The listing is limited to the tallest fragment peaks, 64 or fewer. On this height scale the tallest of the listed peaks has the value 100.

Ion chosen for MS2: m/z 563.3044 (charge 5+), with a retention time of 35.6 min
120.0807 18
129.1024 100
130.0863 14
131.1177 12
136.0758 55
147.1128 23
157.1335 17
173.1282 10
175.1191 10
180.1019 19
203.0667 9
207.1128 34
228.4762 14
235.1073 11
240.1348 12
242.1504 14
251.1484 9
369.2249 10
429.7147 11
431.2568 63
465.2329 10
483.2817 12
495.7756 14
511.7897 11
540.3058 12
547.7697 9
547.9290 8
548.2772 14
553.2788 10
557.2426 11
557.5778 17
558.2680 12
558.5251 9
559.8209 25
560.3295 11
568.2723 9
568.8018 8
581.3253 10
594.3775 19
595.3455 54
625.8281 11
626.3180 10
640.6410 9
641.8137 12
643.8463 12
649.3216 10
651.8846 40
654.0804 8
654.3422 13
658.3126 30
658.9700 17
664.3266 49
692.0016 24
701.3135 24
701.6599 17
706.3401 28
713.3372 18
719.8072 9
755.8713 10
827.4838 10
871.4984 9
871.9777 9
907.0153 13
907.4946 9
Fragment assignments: y1 +R at 175.1191; y8(2+) at 431.2568; y9(2+) +E at 495.7756; y10(2+) +K at 559.8209; y11(2+) +A at 595.3455; y12(2+) +L at 651.8846; y17(2+) at 871.4984; y17(3+) at 581.3253; y18(2+) +A at 907.0153; b2 +LQ at 242.1504; b8(2+) at 429.7147; b9(2+) +A at 465.2329; b14(2+) at 641.8137; b15(2+) +E at 706.3401; b16(2+) +V at 755.8713
Candidates: {"LQAHEAAHAAAGPGEVLAKEPPAPRAPR": "90%"}
Molecular formula: C123H198N40O36
Matched intensity: 28%
Bonds covered: 13 of 27
Protein match: Zinc finger protein 574 (ZNF574, Q6ZN55)
Position in protein: 682-709
Observed mass: 2811.486 Da
Residues the ladder does not order: L1-Q2, A3-H8, G12-G14, P21-P27

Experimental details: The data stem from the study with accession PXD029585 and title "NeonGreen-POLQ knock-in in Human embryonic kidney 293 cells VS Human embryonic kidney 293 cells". The sample was prepared from Homo sapiens. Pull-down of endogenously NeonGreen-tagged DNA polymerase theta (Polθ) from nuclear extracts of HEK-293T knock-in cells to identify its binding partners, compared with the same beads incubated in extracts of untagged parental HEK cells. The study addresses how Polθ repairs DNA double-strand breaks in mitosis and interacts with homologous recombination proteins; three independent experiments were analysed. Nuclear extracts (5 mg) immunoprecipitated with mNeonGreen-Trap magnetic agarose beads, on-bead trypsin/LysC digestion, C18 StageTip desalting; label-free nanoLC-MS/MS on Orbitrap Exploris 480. Experimental condition: strain: HEK-293T; material: nuclear extract; extract: mNeonGreen-Trap immunoprecipitation. Digestion protease: trypsin. Setup: Orbitrap Exploris 480, HCD.